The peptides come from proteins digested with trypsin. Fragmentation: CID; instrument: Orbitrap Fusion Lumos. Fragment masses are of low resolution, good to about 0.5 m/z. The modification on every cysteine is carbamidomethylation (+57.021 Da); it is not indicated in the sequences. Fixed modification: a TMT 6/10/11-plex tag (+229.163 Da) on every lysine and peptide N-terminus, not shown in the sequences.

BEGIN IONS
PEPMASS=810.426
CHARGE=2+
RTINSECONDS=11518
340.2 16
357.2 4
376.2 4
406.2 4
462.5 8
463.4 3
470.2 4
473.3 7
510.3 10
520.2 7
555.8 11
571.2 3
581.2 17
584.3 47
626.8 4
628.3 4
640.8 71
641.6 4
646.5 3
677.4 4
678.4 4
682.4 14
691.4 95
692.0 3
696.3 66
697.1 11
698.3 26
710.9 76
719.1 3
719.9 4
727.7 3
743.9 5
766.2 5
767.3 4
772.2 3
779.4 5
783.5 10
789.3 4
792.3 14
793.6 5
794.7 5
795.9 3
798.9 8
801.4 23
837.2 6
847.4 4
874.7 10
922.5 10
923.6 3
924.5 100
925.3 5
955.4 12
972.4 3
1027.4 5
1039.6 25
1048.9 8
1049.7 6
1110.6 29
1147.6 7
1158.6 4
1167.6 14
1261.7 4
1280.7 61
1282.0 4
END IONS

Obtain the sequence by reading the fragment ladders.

A neutral mass of 1618.837 Da follows from the precursor at m/z 810.426 with charge 2+.

y series, read from the C-terminus, starting from water plus a proton (19.018):
y ion 340.2: +321.2 = an unresolved gap
y ion 510.3: +170.1 = possibly A + V, or G + L/I
y ion 581.2: +70.9 = A
y ion 696.3: +115.1 = D
y ion 922.5: +226.2 = possibly E + P, or L/I + L/I
y ion 1147.6: +225.1 = possibly P + Q
y ion 1261.7: +114.1 = N
From the final y ion to the full peptide (MH+): 358.1 = E with the terminal +229.16

b series, read from the N-terminus, starting from a proton (1.007):
b2 473.3: +472.3 = possibly D + Q, or E + N, or G + W, or R + S, after taking off the terminal +229.16
b4 698.3: +225.0 = possibly P + Q
b6 924.5: +226.2 = possibly E + P, or L/I + L/I
b7 1039.6: +115.1 = D
b8 1110.6: +71.0 = A
b9 1167.6: +57.0 = G
b10 1280.7: +113.1 = L/I
Taking water and the last b ion from MH+ leaves 321.1 = an unresolved gap

Combined: EN<225.0><226.2>DAGL<321.2>. These steps give only the mass of each gap. Any L could be I.

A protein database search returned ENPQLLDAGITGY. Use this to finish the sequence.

225.0: PQ, 225.111 by calculation
226.2: LL, 226.168 by calculation
321.2: TGY, 321.132 by calculation
Whole peptide: calculated 1618.841 Da, measured 1618.837.

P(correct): 0.99
Marked peaks:
340.2	y3
473.3	b2
510.3	y5
581.2	y6
678.4	y7-H2O
696.3	y7
697.1	y7 M+1
698.3	b4
783.5	a5
801.4	precursor-H2O²⁺
922.5	y9
923.6	y9 M+1
924.5	b6
925.3	b6 M+1
1039.6	b7
1110.6	b8
1147.6	y11
1167.6	b9
1261.7	y12
1280.7	b10